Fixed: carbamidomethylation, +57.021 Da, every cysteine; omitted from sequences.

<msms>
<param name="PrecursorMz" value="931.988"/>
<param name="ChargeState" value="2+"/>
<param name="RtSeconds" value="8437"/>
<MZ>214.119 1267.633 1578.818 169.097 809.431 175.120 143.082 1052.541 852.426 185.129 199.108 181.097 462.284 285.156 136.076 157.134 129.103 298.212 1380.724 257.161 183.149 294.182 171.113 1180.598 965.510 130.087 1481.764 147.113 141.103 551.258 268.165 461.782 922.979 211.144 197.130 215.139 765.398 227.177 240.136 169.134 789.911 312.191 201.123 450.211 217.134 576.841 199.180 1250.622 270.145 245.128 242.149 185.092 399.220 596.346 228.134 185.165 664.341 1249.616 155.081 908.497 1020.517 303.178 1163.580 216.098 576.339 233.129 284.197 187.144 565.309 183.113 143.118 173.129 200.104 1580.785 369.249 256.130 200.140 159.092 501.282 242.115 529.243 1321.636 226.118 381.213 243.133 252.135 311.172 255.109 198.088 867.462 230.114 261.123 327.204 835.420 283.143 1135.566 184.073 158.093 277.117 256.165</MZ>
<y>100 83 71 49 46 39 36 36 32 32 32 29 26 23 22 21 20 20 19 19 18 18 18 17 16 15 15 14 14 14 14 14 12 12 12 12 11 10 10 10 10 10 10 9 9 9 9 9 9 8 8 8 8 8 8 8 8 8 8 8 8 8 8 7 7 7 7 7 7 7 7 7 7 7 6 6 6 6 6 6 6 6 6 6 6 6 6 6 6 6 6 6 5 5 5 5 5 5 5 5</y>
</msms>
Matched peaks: internal AP-CO (141.103) | b2 (143.082) | y1-NH3 (158.093) | internal AP (169.097) | internal PT-CO (171.113) | internal IS-CO (173.129) | y1 (175.120) | internal PT-H2O (181.097) | internal IS-H2O (183.113) | internal TI-CO (187.144) | internal TI-H2O (197.130) | internal SQ-H2O (198.088) | internal PT (199.108) | internal IS (201.123) | b3 (214.119) | internal TI (215.139) | internal SQ (216.098) | internal AAP (240.136) | internal APT-H2O (252.135) | a4 (257.161) | internal APT (270.145) | b4 (285.156) | internal PTI-H2O (294.182) | internal AAAP (311.172) | internal PTI (312.191) | y4 (450.211) | y5 (551.258) | b7 (596.346) | y6 (664.341) | y7 (765.398) | y15^2 (789.911) | y8 (852.426) | precursor-H2O^2 (922.979) | y9 (965.510) | y10 (1052.541) | y11-NH3 (1163.580) | y11 (1180.598) | y12-H2O (1249.616) | y12-H2O isotope (1250.622) | y12 (1267.633) | y13 (1380.724) | y14 (1481.764) | y15 (1578.818)
Rank 1: AAAAPTISQSISTLTSGMR 99%
Formula: C77H135N23O28S
Monoisotopic mass: 1861.9568 Da
Source protein: Sigma non-opioid intracellular receptor 1 (CELE_W08F4.3, O02109)
Position in protein: 44-62
Measured neutral mass: 1861.961 Da
Order not fixed by the main ion series: S16-M18

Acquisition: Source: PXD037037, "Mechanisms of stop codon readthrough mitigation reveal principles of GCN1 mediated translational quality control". Species listed for the study: Caenorhabditis elegans and Homo sapiens. Digestion was done with trypsin. Peptides were fragmented with HCD and the spectra were recorded on Q Exactive HF.